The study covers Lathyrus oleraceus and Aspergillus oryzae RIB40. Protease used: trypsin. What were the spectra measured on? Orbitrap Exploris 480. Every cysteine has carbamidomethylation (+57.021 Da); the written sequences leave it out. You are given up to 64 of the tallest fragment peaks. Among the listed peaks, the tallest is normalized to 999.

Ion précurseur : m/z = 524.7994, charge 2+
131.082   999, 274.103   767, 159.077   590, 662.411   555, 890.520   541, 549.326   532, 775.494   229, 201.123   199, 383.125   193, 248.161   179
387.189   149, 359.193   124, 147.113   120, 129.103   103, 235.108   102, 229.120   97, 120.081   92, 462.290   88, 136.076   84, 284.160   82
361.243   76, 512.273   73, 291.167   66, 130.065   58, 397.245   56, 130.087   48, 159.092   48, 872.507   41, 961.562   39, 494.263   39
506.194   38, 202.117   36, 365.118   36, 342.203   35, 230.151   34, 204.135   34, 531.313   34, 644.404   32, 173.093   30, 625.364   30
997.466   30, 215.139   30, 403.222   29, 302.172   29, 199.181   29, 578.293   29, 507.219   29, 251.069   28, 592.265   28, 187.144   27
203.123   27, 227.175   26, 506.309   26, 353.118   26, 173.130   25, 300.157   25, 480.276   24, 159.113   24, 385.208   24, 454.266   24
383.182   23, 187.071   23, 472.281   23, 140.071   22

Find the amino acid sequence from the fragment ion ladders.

The precursor sits at m/z 524.7994 with charge 2+, so the neutral mass is 1047.584 Da.

Start at 19.018 (water plus a proton) and follow the y series from the C-terminus:
y1 147.113: +128.095 = K
y2 248.161: +101.048 = T
y3 361.243: +113.082 = L/I
y4 462.290: +101.047 = T
y5 549.326: +87.036 = S
y6 662.411: +113.085 = L/I
y7 775.494: +113.083 = L/I
y8 890.520: +115.026 = D
y9 961.562: +71.042 = A
Delta (MH+ - last y): 87.03 = S

b series read N-terminus first; origin at a proton (1.007):
b2 159.077: +158.070 = a gap that fits A + S, or G + T (order open)
b3 274.103: +115.026 = D
b4 387.189: +113.086 = L/I

Matched to SADLISTITK, 1047.581 Da calc. Note that the steps do not separate L from I.

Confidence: 0.99
Interpreted peaks:
129.103  y1-H2O
130.087  y1-NH3
131.082  a2
147.113  y1
159.077  b2
173.130  int IS-CO
187.071  int AD
187.144  int TI-CO
199.181  int LI-CO
201.123  int IS
215.139  int TI
227.175  int LI
229.120  int DL
230.151  y2-H2O
248.161  y2
274.103  b3
284.160  int IST-H2O
300.157  int ADL
302.172  int IST
342.203  int DLI
359.193  a4
361.243  y3
387.189  b4
403.222  int STIT
462.290  y4
472.281  y9-H2O++
531.313  y5-H2O
549.326  y5
644.404  y6-H2O
662.411  y6
775.494  y7
872.507  y8-H2O
890.520  y8
961.562  y9